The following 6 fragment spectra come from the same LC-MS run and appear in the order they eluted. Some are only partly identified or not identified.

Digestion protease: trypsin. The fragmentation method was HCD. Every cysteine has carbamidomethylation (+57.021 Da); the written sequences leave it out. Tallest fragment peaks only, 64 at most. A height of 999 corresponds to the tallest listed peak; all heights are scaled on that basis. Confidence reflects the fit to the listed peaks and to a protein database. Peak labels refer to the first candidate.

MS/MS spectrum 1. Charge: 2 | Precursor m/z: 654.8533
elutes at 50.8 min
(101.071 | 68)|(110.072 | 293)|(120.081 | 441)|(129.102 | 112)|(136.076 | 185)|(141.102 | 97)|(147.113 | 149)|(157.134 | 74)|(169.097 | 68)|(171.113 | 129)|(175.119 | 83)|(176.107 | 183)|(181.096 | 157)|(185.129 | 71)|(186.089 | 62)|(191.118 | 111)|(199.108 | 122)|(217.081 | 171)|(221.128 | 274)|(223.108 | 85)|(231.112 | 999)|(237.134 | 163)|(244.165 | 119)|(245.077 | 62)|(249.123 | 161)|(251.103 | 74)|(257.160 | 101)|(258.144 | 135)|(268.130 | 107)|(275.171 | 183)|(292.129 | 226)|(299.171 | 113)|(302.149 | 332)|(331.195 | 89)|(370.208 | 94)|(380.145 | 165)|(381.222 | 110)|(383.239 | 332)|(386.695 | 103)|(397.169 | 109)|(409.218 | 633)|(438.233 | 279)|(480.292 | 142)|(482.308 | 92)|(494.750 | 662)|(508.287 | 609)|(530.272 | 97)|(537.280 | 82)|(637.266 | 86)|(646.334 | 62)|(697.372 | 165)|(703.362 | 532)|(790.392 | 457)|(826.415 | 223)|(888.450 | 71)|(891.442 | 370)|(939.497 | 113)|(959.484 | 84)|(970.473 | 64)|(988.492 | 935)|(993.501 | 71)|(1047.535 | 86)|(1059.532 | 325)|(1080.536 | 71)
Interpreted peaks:
mz,ion
175.119,y1 +R
697.372,y5
171.113,b2 +IG
299.171,b3 +Q
370.208,b4 +A
101.071,imm(Q)
136.076,imm(Y)
Peptide matches:
1. IGQANKVM(+15.99)IYR	40%

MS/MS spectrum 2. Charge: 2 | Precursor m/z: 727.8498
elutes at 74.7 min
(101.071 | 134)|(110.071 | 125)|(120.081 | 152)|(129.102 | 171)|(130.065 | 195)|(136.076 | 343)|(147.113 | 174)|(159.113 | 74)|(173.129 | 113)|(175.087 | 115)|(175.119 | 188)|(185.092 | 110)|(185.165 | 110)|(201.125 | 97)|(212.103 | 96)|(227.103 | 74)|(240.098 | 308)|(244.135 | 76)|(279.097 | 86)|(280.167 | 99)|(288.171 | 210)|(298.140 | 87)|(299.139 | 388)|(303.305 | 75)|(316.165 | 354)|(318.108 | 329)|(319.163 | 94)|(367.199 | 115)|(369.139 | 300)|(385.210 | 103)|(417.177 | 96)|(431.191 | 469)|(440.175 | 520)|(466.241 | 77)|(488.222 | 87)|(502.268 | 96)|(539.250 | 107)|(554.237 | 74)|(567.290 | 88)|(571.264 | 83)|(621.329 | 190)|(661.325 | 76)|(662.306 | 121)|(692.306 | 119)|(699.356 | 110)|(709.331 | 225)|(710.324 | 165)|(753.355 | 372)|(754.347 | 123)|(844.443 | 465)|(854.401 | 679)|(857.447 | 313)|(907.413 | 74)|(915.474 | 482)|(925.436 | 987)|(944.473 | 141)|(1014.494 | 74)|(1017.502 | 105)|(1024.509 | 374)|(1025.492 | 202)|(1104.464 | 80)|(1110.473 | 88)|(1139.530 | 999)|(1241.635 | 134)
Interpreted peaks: none
Peptide matches: no confident match

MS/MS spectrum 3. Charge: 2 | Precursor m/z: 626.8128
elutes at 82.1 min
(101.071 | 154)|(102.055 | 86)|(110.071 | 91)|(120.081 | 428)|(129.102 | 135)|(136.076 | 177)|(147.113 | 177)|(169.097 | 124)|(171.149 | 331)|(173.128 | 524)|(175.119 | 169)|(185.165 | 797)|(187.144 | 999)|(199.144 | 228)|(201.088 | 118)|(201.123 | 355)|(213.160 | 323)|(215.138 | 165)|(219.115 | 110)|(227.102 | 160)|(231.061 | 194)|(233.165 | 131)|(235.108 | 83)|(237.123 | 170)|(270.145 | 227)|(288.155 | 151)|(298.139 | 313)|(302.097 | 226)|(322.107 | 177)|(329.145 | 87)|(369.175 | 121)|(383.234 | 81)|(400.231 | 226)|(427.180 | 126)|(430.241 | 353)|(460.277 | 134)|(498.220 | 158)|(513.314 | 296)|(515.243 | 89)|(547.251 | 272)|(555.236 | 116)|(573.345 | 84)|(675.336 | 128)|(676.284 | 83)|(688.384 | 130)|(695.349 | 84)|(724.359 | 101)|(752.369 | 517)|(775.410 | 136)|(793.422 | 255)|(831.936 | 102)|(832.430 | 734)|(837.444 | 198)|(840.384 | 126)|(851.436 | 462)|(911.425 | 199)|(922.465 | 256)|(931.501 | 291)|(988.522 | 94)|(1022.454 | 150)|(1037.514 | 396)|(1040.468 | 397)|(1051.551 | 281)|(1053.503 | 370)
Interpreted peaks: none
Peptide matches: not identified

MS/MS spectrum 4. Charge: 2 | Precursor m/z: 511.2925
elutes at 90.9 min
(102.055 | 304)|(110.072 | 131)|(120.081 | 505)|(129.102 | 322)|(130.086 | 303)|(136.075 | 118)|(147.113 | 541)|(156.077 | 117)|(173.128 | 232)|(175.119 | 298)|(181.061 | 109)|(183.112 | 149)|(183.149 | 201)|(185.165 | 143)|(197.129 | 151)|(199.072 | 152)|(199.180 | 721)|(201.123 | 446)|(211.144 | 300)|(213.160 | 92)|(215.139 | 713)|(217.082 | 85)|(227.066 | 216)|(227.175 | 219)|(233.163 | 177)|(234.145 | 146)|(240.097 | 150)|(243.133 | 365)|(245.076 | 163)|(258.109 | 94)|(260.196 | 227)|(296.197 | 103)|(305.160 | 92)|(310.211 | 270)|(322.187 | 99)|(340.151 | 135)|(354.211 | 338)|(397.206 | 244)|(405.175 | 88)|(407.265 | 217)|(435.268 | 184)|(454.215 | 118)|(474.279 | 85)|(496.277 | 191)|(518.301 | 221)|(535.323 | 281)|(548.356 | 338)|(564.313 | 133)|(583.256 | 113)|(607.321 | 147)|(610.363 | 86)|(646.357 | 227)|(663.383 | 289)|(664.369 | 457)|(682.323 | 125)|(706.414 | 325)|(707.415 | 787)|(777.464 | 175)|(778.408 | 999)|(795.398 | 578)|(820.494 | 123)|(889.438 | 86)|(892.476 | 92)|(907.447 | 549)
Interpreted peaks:
mz,ion
147.113,y1 +K
454.215,y3 +CF
583.256,y4 +E
682.323,y5 +V
227.175,b2 +LI
129.102,y1-H2O
130.086,y1-NH3
199.180,a2
102.055,imm(E)
120.081,imm(F)
Peptide matches:
1. LILVECFK	85%
Cleavages seen: 5 of 7; Residues whose order the peaks leave open: C6-F7
Likely interfering peptide: IEDDLLFR (2+, m/z 510.77): y1 175.119, b2 243.133, y2 322.187, y3 435.268, y4 548.356, y5 663.383, y6 778.408, y7 907.447

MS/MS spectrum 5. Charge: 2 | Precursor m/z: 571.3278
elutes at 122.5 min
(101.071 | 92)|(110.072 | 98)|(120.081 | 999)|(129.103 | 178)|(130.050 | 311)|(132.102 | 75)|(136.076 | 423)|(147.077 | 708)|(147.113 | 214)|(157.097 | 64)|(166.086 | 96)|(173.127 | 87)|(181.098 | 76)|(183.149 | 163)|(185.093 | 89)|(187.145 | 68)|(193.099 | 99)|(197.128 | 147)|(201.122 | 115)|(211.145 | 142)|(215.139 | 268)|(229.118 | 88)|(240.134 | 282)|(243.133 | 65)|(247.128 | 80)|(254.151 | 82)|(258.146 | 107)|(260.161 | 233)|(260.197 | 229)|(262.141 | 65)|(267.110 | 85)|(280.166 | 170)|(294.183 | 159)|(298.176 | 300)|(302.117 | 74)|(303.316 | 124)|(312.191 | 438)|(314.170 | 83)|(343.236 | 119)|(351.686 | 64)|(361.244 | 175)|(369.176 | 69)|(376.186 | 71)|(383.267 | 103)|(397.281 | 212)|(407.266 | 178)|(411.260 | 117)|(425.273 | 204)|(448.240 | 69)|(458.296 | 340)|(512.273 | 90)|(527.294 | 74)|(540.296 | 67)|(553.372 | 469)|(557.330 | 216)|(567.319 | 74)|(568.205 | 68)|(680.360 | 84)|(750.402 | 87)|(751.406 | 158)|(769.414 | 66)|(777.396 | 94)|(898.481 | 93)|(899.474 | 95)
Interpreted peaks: none
Peptide matches: not identified

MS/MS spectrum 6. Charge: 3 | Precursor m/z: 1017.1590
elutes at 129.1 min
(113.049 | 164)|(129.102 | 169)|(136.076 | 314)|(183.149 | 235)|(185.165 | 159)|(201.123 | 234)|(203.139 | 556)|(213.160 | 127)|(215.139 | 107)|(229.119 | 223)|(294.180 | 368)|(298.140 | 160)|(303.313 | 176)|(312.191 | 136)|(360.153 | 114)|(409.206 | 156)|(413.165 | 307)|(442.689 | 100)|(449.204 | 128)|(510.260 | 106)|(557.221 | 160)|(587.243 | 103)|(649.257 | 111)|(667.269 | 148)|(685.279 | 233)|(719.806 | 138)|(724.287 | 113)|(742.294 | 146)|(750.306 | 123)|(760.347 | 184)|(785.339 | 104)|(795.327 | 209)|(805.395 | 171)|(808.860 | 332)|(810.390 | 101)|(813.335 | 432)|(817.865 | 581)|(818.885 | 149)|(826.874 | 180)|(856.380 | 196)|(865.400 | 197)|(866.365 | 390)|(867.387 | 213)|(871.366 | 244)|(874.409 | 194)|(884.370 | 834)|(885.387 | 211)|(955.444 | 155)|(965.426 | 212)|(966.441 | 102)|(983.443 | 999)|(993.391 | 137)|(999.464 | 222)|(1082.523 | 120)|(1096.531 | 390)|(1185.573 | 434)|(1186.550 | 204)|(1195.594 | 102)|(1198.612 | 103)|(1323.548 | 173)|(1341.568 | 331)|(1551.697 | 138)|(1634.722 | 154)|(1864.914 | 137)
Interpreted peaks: none
Peptide matches: unknown